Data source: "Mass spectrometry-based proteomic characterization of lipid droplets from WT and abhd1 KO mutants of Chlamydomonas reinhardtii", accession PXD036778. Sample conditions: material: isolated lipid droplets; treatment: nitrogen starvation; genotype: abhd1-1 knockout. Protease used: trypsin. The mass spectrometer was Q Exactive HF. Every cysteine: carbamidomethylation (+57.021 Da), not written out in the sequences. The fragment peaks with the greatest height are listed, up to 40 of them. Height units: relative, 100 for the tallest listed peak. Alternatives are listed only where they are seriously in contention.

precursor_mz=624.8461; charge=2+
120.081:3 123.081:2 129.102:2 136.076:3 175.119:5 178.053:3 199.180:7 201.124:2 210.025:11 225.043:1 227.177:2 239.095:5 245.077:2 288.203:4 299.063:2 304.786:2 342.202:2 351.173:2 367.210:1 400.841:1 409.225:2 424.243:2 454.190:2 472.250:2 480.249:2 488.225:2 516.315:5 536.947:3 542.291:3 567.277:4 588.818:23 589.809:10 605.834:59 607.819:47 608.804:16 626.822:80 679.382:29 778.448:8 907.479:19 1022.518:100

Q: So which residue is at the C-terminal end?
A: Arginine, symbol R.

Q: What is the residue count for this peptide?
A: Residue count: 10.

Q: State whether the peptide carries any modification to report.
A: Nope.

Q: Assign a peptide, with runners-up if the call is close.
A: LLDEVYVELR
Conf.: 99%
Lower-ranked matches: none found

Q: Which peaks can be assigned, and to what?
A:
immonium Y: 136.076
y1: 175.119
a2: 199.180
b2: 227.177
y2: 288.203
b3: 342.202
y4: 516.315
y5: 679.382
y6: 778.448
y7: 907.479
y8: 1022.518